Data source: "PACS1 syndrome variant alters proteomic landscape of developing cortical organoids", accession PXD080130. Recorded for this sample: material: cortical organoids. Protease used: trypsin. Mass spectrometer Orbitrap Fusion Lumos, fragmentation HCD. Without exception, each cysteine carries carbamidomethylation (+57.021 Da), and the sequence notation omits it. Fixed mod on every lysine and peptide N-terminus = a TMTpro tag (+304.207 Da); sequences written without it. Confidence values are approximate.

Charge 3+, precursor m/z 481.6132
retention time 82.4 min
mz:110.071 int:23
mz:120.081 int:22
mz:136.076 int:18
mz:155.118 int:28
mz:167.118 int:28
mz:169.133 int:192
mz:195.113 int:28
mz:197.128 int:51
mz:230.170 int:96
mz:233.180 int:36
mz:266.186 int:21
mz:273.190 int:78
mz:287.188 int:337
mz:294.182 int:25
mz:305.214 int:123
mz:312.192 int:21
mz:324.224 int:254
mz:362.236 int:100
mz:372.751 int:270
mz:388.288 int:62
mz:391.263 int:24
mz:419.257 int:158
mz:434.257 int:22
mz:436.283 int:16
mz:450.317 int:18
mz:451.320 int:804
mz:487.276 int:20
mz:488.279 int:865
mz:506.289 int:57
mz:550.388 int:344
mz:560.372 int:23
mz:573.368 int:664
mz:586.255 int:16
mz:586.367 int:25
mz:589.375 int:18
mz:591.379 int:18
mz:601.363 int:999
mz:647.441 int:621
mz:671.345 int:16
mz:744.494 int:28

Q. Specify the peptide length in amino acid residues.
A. 8 amino acid residues.

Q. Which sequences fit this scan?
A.
- GGS(ph)LPPVK, confident, 99%

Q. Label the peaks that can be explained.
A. 451.320 is y1, 550.388 is y2, 647.441 is y3, 324.224 is y3(2+), 744.494 is y4, 372.751 is y4(2+), 362.236 is b1, 419.257 is b2, 586.255 is b3, 488.279 is b3-H3PO4, 601.363 is b4-H3PO4, 391.263 is a2, 167.118 is internal PP-CO, 169.133 is internal PV-CO, 195.113 is internal PP, 197.128 is internal PV, 294.182 is internal PPV, 305.214 is intact tag

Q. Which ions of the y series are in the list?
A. y1, y2, y3 and y4.

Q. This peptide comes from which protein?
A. Metastasis-associated protein MTA1 (MTA1, Q13330), residues 637 to 644.

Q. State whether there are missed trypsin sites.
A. No, none.